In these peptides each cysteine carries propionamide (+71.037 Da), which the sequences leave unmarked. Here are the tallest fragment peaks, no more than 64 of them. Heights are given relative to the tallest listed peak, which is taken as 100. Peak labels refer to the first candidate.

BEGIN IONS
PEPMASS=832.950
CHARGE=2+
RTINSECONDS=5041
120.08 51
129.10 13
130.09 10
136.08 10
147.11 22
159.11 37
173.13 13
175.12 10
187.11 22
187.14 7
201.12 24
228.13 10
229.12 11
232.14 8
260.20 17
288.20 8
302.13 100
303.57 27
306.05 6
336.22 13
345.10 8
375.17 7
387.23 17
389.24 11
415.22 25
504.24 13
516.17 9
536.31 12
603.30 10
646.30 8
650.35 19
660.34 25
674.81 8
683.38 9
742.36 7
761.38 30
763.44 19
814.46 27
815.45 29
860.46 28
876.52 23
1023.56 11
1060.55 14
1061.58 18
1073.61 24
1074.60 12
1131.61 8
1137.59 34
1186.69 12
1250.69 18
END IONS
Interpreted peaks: y1+ 147.11 | y2+ 260.20 | y3+ 389.24 | y4+ 536.31 | y5+ 650.35 | y6+ 763.44 | y7+ 876.52 | y8+ 1023.56 | y9+ 1137.59 | y10+ 1250.69 | b2+ 187.11 | b3+ 302.13 | b4+ 415.22 | y1-H2O+ 129.10 | y1-NH3+ 130.09 | y10-CH4SO+ 1186.69 | a2+ 159.11 | a4+ 387.23 | int DI-CO 201.12 | int IN 228.13 | int DI 229.12 | int INM[+15.9949] 375.17 | Imm-F 120.08
First choice: SVDIINM[+15.9949]LLNFEIK [secure, 99%]
Mods: oxidation on M7 | Molecular formula: C75H125N17O23S | Cleavages seen: 12 of 13 | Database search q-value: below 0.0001 | From protein: Vacuolar protein sorting 13 homolog C (VPS13C, E1BPX1) | Position in protein: 1420-1433 | Organism: Bos taurus | Precursor neutral mass: 1663.885 Da | Order taken from the database: S1-V2

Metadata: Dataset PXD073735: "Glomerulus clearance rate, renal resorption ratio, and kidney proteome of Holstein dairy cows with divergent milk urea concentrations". Origin (species): Bos taurus. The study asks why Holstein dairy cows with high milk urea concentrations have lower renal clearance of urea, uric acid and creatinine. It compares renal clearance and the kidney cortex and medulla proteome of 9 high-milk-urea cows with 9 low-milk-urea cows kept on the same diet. Conditions of this sample: strain: German Holstein; material: kidney cortex and medulla; medium: total mixed ration, 15% crude protein. The peptides result from digestion with trypsin. Mass spectrometer used: Q Exactive HF.